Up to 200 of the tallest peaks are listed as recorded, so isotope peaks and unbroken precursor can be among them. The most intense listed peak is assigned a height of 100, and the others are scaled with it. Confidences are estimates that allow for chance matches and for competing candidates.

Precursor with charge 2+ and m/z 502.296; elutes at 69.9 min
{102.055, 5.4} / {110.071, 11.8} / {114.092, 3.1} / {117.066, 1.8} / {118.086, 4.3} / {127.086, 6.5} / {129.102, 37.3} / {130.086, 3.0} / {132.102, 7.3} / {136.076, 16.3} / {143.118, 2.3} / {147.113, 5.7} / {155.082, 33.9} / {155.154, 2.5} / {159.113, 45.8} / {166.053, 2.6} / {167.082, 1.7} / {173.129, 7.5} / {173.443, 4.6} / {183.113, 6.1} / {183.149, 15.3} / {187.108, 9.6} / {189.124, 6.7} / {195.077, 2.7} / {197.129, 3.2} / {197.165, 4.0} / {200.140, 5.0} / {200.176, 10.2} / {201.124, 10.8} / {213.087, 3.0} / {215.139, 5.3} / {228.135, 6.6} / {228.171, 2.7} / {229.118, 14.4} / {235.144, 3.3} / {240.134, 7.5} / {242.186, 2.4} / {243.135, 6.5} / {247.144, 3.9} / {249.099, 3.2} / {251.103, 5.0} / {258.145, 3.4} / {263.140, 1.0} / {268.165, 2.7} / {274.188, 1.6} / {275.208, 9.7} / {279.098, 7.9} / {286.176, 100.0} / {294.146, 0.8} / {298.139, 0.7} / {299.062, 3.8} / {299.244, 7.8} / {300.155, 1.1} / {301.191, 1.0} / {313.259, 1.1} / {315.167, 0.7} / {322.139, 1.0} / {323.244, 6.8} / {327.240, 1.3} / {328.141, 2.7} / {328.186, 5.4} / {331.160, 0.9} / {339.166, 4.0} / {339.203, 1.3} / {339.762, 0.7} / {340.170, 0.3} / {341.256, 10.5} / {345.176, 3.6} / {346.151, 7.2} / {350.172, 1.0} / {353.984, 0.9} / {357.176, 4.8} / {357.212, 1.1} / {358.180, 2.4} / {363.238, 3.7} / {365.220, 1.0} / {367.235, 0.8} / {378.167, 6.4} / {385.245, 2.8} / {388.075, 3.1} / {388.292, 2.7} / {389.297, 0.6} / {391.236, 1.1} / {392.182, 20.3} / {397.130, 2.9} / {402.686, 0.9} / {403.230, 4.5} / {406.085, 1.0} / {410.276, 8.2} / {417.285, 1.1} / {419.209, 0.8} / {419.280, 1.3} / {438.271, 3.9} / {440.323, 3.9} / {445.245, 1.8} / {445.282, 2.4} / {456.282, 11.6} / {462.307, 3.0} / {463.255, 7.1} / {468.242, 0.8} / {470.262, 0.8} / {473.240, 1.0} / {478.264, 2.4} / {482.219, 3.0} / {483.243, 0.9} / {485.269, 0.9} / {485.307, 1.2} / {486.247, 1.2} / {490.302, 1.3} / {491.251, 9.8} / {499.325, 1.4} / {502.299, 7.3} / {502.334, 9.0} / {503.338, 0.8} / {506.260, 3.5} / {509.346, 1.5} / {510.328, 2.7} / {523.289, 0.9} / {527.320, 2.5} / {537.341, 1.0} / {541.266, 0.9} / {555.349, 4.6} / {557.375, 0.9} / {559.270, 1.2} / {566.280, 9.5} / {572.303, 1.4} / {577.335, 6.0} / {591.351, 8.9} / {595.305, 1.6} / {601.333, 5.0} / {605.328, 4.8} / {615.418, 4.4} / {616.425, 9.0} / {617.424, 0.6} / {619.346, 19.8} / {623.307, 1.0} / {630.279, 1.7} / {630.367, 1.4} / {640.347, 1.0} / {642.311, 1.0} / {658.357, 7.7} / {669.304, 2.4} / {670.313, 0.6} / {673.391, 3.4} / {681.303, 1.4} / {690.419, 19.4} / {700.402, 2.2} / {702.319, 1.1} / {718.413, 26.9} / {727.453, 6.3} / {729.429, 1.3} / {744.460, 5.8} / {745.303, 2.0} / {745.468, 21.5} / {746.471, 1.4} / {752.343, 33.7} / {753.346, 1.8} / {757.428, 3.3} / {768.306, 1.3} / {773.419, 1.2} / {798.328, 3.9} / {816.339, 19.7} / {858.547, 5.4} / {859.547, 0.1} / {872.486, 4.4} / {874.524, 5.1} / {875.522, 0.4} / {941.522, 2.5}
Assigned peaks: [(114.09, "y1-H2O"), (132.10, "y1"), (136.08, "Imm-Y"), (189.12, "y2"), (200.18, "a2"), (228.17, "b2"), (268.17, "y3-H2O"), (286.18, "y3"), (313.26, "a3"), (323.24, "b3-H2O"), (328.19, "int(VID)"), (341.26, "b3"), (367.24, "y4-H2O"), (378.17, "int(DYV)"), (385.25, "y4"), (392.18, "int(IDY)"), (438.27, "b4-H2O"), (456.28, "b4"), (491.25, "int(VIDY)"), (502.30, "precursor++"), (591.35, "a5"), (601.33, "b5-H2O"), (619.35, "b5"), (690.42, "a6"), (700.40, "b6-H2O"), (718.41, "b6"), (872.49, "b8")]
Peptide matches:
  KVIDYVPGI 99%
Monoisotopic mass: 1002.5750 Da | Matched intensity: 34% | Backbone bonds with an ion: 7 of 8 | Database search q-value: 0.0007 | Residues the ladder does not order: K1-V2

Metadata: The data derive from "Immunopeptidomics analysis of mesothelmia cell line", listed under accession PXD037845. The sample analysed here came from Homo sapiens. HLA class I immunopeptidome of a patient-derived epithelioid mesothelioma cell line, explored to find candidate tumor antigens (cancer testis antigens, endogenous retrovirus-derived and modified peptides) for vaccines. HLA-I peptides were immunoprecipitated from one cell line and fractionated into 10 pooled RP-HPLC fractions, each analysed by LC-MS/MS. The peptides went into the measurement without being digested by a protease. Instrument of acquisition: Orbitrap Fusion.